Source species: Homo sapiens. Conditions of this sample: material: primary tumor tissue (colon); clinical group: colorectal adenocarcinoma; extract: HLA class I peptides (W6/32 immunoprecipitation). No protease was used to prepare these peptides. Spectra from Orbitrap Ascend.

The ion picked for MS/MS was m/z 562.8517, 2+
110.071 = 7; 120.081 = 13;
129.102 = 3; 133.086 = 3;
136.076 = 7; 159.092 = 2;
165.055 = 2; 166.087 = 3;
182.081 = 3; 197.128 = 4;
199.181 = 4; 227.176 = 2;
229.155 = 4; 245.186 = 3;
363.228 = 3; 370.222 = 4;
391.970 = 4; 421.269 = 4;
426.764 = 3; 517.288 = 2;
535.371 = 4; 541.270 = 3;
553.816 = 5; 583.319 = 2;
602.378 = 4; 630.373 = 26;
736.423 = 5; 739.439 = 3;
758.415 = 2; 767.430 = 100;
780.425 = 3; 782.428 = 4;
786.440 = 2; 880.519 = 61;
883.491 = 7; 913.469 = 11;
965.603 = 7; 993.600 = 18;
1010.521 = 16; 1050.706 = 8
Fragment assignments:
y2	245.186
b3	370.222
b4	517.288
b5	630.373
b6	767.430
b7	880.519
b8	993.600
y2-18	227.176
a5	602.378
a6	739.439
a8	965.603
Imm-H	110.071
Imm-F	120.081
Top hit: RVNFIHLIL - 99%
PTMs: none
Chemical formula: C54H89N15O11
Mass error: +2.0 ppm
Bond coverage: 6 of 8
Species: Homo sapiens
Neutral mass: 1123.689 Da
Residues the ladder does not order: R1-N3